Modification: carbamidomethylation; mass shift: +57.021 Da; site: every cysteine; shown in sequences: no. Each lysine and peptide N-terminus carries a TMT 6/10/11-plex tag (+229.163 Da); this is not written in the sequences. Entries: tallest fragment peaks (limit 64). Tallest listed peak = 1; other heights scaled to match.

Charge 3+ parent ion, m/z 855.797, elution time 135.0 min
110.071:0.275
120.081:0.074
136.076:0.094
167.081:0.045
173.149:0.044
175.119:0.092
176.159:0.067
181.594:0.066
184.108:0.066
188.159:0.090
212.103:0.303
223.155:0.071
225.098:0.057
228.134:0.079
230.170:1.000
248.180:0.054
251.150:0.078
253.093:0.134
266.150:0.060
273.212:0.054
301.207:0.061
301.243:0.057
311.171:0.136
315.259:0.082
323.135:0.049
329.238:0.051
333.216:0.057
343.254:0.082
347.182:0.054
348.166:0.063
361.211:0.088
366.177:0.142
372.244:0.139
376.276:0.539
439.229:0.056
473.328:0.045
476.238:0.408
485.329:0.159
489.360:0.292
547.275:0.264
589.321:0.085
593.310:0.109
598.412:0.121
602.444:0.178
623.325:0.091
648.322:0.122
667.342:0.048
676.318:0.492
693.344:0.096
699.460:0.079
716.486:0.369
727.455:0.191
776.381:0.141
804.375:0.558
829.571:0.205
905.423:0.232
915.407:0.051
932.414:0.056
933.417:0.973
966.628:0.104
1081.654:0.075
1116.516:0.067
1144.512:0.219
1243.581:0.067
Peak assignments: imm(H) = 110.07 | int(PN-CO) = 184.11 | int(PN) = 212.10 | int(HL-CO) = 223.16 | int(DH-CO) = 225.10 | int(VQ) = 228.13 | intact tag = 230.17 | int(HL) = 251.15 | int(DH) = 253.09 | int(PNV) = 311.17 | a1 = 333.22 | b1 = 361.21 | int(LDH) = 366.18 | y1 = 376.28 | int(PNVQ) = 439.23 | b2 = 476.24 | y2 = 489.36 | b3 = 547.28 | y3 = 602.44 | a4 = 648.32 | int(PNVQLD) = 667.34 | b4 = 676.32 | y4-NH3 = 699.46 | y4 = 716.49 | a5 = 776.38 | b5 = 804.38 | y5 = 829.57 | a6 = 905.42 | b6-H2O = 915.41 | b6 = 933.42 | y6 = 966.63 | y7 = 1081.65 | a8 = 1116.52 | b8 = 1144.51 | b9 = 1243.58
First choice: MDAEQEPNVQLDHLNLLK
Posterior probability: 0.99
PTMs: only the fixed ones
Molecular formula: C106[13C]8H187N27[15N]2O35S
Calculated monoisotopic mass: 2564.3674 Da
Matched intensity: 77%
Cleavages seen: 15 of 17
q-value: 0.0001
Protein match: Nucleobindin-1 (NUCB1, A0A8D0R5B8)
Protein's organism: Sus scrofa
Stretches of unproven order: P7-N8, Q10-L11

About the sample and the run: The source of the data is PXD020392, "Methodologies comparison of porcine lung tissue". Taxon: Sus scrofa domesticus. The sample was digested using trypsin. Acquired on Orbitrap Fusion Lumos with HCD.